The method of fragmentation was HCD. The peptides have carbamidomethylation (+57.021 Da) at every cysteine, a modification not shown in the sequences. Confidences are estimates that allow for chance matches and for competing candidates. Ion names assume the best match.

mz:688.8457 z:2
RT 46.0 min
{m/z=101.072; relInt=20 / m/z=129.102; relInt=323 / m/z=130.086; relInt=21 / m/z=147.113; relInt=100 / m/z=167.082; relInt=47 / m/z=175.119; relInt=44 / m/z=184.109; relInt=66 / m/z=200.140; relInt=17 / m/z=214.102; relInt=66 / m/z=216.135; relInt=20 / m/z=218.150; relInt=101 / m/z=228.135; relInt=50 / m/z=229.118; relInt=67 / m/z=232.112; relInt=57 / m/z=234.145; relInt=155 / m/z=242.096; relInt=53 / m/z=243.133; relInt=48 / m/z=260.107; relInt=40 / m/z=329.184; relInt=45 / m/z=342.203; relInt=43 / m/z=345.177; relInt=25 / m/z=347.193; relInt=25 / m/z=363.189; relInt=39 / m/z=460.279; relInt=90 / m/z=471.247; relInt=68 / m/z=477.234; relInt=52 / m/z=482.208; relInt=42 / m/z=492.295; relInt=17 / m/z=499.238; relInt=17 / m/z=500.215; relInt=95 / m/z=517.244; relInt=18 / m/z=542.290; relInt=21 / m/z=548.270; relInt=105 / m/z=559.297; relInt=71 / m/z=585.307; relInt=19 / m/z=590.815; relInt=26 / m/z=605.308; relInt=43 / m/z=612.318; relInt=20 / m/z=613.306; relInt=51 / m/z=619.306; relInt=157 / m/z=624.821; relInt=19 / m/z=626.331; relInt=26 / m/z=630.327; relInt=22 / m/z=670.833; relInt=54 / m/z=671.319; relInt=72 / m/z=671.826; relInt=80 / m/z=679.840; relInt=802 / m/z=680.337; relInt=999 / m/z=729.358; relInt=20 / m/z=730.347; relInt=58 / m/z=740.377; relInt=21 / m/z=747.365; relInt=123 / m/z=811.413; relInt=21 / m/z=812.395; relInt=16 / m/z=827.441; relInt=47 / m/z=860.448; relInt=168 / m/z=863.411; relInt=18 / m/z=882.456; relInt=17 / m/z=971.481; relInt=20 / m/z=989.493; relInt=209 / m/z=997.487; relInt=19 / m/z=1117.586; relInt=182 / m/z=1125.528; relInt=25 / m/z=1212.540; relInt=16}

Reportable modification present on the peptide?
Nope.

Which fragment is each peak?
101.072,a1+
129.102,y1-H2O+
130.086,y1-NH3+
147.113,y1+
216.135,y2-H2O+
232.112,a2+
234.145,y2+
242.096,b2-H2O+
243.133,EL internal
260.107,b2+
345.177,y3-H2O+
363.189,y3+
477.234,y4+
499.238,b4-H2O+
500.215,b4-NH3+
517.244,b4+
548.270,y5+
559.297,y10++
612.318,b5-H2O+
613.306,b5-NH3+
619.306,y6+
624.821,y11++
630.327,b5+
679.840,precursor-H2O++
680.337,precursor-NH3++
729.358,y7-H2O+
740.377,b6-H2O+
747.365,y7+
811.413,b7-H2O+
812.395,b7-NH3+
860.448,y8+
882.456,b8-H2O+
971.481,y9-H2O+
989.493,y9+
997.487,b9-NH3+
1117.586,y10+
1125.528,b10-H2O+

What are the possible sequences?
QMKELQAANESK
Probability: 99%

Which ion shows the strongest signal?
At m/z 680.337 the ion is precursor-NH3++, which denotes the whole peptide after loss of ammonia.

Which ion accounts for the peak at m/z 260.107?
At m/z 260.107 the ion is b2+, which denotes the first 2 residues (QM), charge 1+.

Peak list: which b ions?
b2, b4 and b5.